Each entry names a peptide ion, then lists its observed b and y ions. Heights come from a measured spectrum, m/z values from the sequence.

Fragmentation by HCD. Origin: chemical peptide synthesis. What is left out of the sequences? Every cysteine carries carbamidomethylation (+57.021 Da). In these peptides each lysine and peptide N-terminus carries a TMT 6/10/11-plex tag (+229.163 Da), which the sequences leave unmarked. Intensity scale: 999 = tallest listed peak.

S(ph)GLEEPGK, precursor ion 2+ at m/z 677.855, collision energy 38
376.276|310 [y1];
397.169|110 [b1];
433.297|80 [y2];
530.350|999 [y3];
567.274|50 [b3];
659.393|170 [y4];
696.317|80 [b4];
788.435|90 [y5];
825.359|50 [b5];
901.519|30 [y6];
958.541|100 [y7]

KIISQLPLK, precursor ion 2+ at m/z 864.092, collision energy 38
376.276|609 [y1];
450.818|20 [b4++];
489.360|50 [y2];
514.847|190 [b5++];
571.389|160 [b6++];
586.413|999 [y3];
587.428|629 [b1];
676.458|20 [b8++];
699.497|190 [y4];
700.512|270 [b2];
813.596|210 [b3];
827.555|40 [y5];
900.628|120 [b4];
914.587|150 [y6];
1027.671|130 [y7];
1028.687|400 [b5];
1140.755|120 [y8];
1141.771|390 [b6];
1238.824|10 [b7];
1351.908|50 [b8]

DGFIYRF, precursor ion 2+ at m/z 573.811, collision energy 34
166.086|230 [y1];
322.187|90 [y2];
345.197|679 [b1];
402.219|140 [b2];
485.251|70 [y3];
491.271|779 [b6++];
549.287|999 [b3];
598.335|60 [y4];
662.371|999 [b4];
745.403|30 [y5];
802.425|509 [y6];
825.434|250 [b5]

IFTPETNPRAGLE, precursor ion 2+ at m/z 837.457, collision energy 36
148.060|60 [y1];
261.145|40 [y2];
343.254|999 [b1];
490.323|539 [b2];
542.275|20 [y10++];
545.304|20 [y5];
591.370|549 [b3];
642.357|300 [y6];
643.359|210 [b9++];
678.877|30 [b10++];
707.388|50 [b11++];
756.400|60 [y7];
763.930|80 [b12++];
817.466|160 [b5];
857.448|280 [y8];
918.513|90 [b6];
986.490|30 [y9];
1032.556|200 [b7];
1083.543|529 [y10];
1184.591|160 [y11];
1331.659|370 [y12]

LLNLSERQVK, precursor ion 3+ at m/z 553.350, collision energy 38
302.205|10 [y3++];
343.254|450 [b1];
376.276|999 [y1];
380.256|490 [y4++];
444.777|70 [y5++];
456.338|290 [b2];
475.344|460 [y2];
488.293|60 [y6++];
528.324|400 [b7++];
544.835|100 [y7++];
570.381|689 [b3];
592.353|150 [b8++];
601.856|180 [y8++];
603.403|450 [y3];
641.888|90 [b9++];
658.398|400 [y9++];
683.465|280 [b4];
759.504|20 [y4];
770.497|170 [b5];
899.540|130 [b6];
975.578|20 [y6];
1055.641|20 [b7];
1202.705|20 [y8]

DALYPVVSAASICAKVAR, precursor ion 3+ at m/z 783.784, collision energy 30
175.119|230 [y1];
246.156|40 [y2];
345.197|230 [b1];
387.263|30 [y5++];
416.234|240 [b2];
467.279|50 [y6++];
523.821|60 [y7++];
529.318|500 [b3];
567.337|70 [y8++];
602.855|90 [y9++];
638.374|90 [y10++];
681.890|190 [y11++];
692.382|999 [b4];
702.482|40 [y4];
731.424|160 [y12++];
773.519|60 [y5];
780.958|40 [y13++];
789.434|30 [b5];
829.485|809 [y14++];
888.503|310 [b6];
911.016|220 [y15++];
933.550|190 [y6];
967.558|80 [y16++];
987.571|80 [b7];
1003.063|140 [b15++];
1046.634|70 [y7];
1052.597|30 [b16++];
1074.603|30 [b8];
1088.116|130 [b17++];
1133.666|160 [y8];
1204.703|140 [y9];
1216.677|30 [b10];
1275.740|60 [y10];
1362.772|160 [y11];
1461.841|40 [y12];
1657.962|50 [y14]

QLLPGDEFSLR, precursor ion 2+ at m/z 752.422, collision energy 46
175.119|430 [y1];
288.203|70 [y2];
358.229|999 [b1];
375.235|50 [y3];
471.313|539 [b2];
522.303|140 [y4];
584.397|270 [b3];
651.346|210 [y5];
766.373|20 [y6];
823.394|20 [y7];
853.498|60 [b6];
920.447|70 [y8];
982.541|20 [b7];
1033.531|20 [y9];
1146.615|10 [y10]

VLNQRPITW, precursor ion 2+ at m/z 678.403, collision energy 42
205.097|300 [y1];
306.145|500 [y2];
329.239|999 [b1];
420.766|340 [b5++];
442.323|729 [b2];
469.293|120 [b6++];
516.282|190 [y4];
525.835|80 [b7++];
556.366|749 [b3];
576.359|80 [b8++];
672.383|100 [y5];
684.424|460 [b4];
800.441|80 [y6];
840.525|40 [b5];
914.484|180 [y7];
937.578|20 [b6];
1027.568|380 [y8]

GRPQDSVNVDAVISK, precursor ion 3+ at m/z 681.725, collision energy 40
222.150|10 [b2++];
270.676|10 [b3++];
334.706|30 [b4++];
376.276|210 [y1];
392.219|370 [b5++];
435.735|130 [b6++];
443.293|50 [b2];
463.308|609 [y2];
485.269|70 [b7++];
540.346|10 [b3];
542.291|460 [b8++];
576.392|460 [y3];
591.825|80 [b9++];
649.339|999 [b10++];
668.404|10 [b4];
675.460|140 [y4];
684.857|250 [b11++];
734.391|40 [b12++];
746.497|150 [y5];
783.431|130 [b5];
861.524|120 [y6];
870.463|50 [b6];
960.593|20 [y7];
969.531|30 [b7];
1074.636|20 [y8];
1083.574|90 [b8];
1260.736|10 [y10];
1297.670|120 [b10];
1368.707|40 [b11];
1467.775|20 [b12]

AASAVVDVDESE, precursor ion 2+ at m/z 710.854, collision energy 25
148.060|170 [y1];
235.092|819 [y2];
364.135|100 [y3];
459.276|30 [b3];
479.162|190 [y4];
530.314|210 [b4];
578.230|50 [y5];
629.382|929 [b5];
693.257|60 [y6];
728.450|999 [b6];
792.326|40 [y7];
843.477|969 [b7];
942.546|639 [b8];
1057.573|360 [b9];
1186.615|360 [b10]

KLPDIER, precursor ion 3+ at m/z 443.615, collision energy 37
175.119|470 [y1];
294.218|200 [b1++];
304.162|20 [y2];
315.166|20 [y5++];
350.760|150 [b2++];
417.246|400 [y3];
456.800|999 [b4++];
513.342|100 [b5++];
532.273|30 [y4];
577.863|130 [b6++];
629.325|170 [y5];
742.409|50 [y6]

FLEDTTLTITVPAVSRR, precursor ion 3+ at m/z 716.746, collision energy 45
175.119|699 [y1];
294.682|20 [y5++];
331.220|30 [y2];
343.209|270 [y6++];
377.239|440 [b1];
392.743|20 [y7++];
418.252|20 [y3];
443.267|10 [y8++];
490.323|410 [b2];
517.320|30 [y4];
588.358|40 [y5];
619.365|440 [b3];
685.410|250 [y6];
734.392|999 [b4];
784.479|30 [y7];
835.440|450 [b5];
885.526|70 [y8];
936.488|509 [b6];
998.611|20 [y9];
1049.572|110 [b7];
1099.658|30 [y10];
1150.619|60 [b8]

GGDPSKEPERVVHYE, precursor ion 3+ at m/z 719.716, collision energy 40
148.060|20 [y1];
287.192|30 [b1];
311.124|80 [y2];
344.213|40 [b2];
448.183|150 [y3];
459.240|999 [b3];
500.795|40 [b6++];
547.251|10 [y4];
565.316|160 [b7++];
678.364|40 [b9++];
756.415|40 [b10++];
757.912|10 [y10++];
801.428|10 [y11++];
802.421|60 [y6];
805.949|30 [b11++];
849.954|360 [y12++];
855.483|20 [b12++];
924.012|30 [b13++];
935.978|10 [y14++];
1028.516|110 [y8];
1157.559|20 [y9]

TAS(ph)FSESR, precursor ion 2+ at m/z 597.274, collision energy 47
175.119|849 [y1];
262.151|999 [y2];
331.218|390 [b1];
402.255|210 [b2];
478.226|100 [y4];
625.294|60 [y5]